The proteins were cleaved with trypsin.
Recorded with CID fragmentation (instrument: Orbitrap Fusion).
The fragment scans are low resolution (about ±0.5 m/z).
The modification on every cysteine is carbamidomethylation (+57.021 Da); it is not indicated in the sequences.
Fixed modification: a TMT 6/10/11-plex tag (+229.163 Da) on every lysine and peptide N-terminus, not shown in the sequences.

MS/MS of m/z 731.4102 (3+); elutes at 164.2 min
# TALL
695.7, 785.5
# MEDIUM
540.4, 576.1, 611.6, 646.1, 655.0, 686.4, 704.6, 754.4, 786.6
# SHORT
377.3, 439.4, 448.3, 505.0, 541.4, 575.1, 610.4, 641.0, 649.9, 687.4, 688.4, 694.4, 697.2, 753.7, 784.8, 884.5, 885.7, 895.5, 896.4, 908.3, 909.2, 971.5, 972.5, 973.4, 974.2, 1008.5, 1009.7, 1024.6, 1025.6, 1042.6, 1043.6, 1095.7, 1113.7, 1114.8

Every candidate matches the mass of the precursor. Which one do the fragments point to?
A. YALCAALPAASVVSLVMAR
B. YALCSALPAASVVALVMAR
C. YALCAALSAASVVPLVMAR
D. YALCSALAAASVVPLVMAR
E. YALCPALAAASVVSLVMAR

The answer is D. How many b and y ions match? 1 for A, 4 for B, 7 for C, 10 for D and 1 for E.

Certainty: 99%
What each peak is: 377.3 y3, 448.3 b6 2+, 505.0 b7 2+, 540.4 b8 2+, 576.1 b9 2+, 611.6 b10 2+, 646.1 b11-H2O 2+, 655.0 b11 2+, 686.4 y6, 687.4 y6 isotope, 695.7 b12-H2O 2+, 704.6 b12 2+, 785.5 y7, 786.6 y7 isotope, 884.5 y8, 885.7 y8 isotope, 895.5 b6, 896.4 b6 isotope, 971.5 y9, 972.5 y9 isotope, 1009.7 b18 2+, 1042.6 y10, 1043.6 y10 isotope